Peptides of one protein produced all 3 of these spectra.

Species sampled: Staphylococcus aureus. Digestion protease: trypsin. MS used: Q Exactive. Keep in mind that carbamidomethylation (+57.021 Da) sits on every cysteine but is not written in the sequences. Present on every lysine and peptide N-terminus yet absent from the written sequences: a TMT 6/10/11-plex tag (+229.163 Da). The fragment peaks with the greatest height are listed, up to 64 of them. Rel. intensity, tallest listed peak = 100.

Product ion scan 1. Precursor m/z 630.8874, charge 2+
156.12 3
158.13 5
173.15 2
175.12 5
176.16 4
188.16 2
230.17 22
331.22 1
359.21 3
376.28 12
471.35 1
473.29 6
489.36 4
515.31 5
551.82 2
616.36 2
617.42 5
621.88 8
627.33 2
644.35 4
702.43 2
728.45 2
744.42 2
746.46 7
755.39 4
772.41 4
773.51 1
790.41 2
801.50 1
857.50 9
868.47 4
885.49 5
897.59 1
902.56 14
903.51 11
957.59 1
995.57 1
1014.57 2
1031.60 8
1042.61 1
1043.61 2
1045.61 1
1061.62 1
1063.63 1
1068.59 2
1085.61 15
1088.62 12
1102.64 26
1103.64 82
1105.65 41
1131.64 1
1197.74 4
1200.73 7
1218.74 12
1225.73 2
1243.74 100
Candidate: EREIGAK
Estimated probability: 0.85
Ions assigned:
230.17	whole tag
331.22	a1+
359.21	b1+
376.28	y1+
515.31	b2+
616.36	a3+
617.42	y4+
621.88	p-H2O++
627.33	b3-NH3+
644.35	b3+
728.45	y5-H2O+
746.46	y5+
857.50	a6+
868.47	b6-NH3+
885.49	b6+
902.56	y6+

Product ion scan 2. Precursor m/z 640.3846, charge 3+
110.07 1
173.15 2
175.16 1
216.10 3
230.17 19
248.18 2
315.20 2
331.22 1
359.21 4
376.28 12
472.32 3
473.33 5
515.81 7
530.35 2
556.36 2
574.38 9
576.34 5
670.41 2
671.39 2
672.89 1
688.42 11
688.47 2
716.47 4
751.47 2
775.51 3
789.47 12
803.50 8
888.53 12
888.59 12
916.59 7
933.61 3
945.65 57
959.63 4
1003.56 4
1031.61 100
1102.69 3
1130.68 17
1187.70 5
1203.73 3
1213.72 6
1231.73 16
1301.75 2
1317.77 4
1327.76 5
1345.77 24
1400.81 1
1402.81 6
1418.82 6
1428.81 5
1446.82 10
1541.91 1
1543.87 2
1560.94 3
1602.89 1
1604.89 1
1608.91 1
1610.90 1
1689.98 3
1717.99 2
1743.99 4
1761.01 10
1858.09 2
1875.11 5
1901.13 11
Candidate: EKSIDVTNTPK
Estimated probability: 0.99
Ions assigned:
216.10	TN internal
230.17	whole tag
331.22	a1+
359.21	b1+
376.28	y1+
473.33	y2+
556.36	y3-H2O+
574.38	y3+
670.41	y4-H2O+
671.39	y4-NH3+
688.42	y4+
688.47	a2+
716.47	b2+
775.51	a3+
789.47	y5+
803.50	b3+
888.53	y6+
888.59	a4+
916.59	b4+
1003.56	y7+
1031.61	b5+
1102.69	a6+
1130.68	b6+
1203.73	a7+
1213.72	b7-H2O+
1231.73	b7+
1317.77	a8+
1327.76	b8-H2O+
1345.77	b8+
1418.82	a9+
1428.81	b9-H2O+
1446.82	b9+
1543.87	b10+
1560.94	y10+

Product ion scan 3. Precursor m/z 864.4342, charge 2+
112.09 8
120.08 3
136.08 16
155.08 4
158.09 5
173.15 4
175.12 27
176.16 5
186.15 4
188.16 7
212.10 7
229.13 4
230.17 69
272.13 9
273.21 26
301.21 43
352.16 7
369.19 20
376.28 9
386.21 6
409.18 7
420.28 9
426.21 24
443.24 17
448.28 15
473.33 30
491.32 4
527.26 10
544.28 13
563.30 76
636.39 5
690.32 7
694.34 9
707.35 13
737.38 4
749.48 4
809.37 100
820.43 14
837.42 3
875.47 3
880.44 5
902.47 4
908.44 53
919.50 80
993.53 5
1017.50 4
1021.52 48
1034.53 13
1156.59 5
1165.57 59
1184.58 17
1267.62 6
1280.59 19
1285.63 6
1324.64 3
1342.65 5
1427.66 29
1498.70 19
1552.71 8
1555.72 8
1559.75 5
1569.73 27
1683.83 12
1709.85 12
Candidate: AFDMDVLYTGPNR
Estimated probability: 0.99
Ions assigned:
112.09	imm. R-NH3
120.08	imm. F
136.08	imm. Y
155.08	GP internal
158.09	y1-NH3+
175.12	y1+
212.10	PN internal
230.17	whole tag
272.13	y2-NH3+
273.21	a1+
301.21	b1+
369.19	y3-NH3+
386.21	y3+
420.28	a2+
426.21	y4-NH3+
443.24	y4+
448.28	b2+
527.26	y5-NH3+
544.28	y5+
563.30	b3+
690.32	y6-NH3+
694.34	b4+
707.35	y6+
809.37	b5+
820.43	y7+
880.44	a6+
902.47	y8-NH3+
908.44	b6+
919.50	y8+
993.53	a7+
1017.50	y9-NH3+
1021.52	b7+
1034.53	y9+
1156.59	a8+
1165.57	y10+
1184.58	b8+
1267.62	b9-H2O+
1280.59	y11+
1285.63	b9+
1324.64	b10-H2O+
1342.65	b10+
1427.66	y12+

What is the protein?
Putative 2-hydroxyacid dehydrogenase SAV2305 (SAV2305, Q99RW8).

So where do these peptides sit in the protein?
EKSIDVTNTPK (87-97), AFDMDVLYTGPNR (166-178), EREIGAK (183-189).

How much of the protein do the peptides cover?
They cover 31 of 317 residues (10%).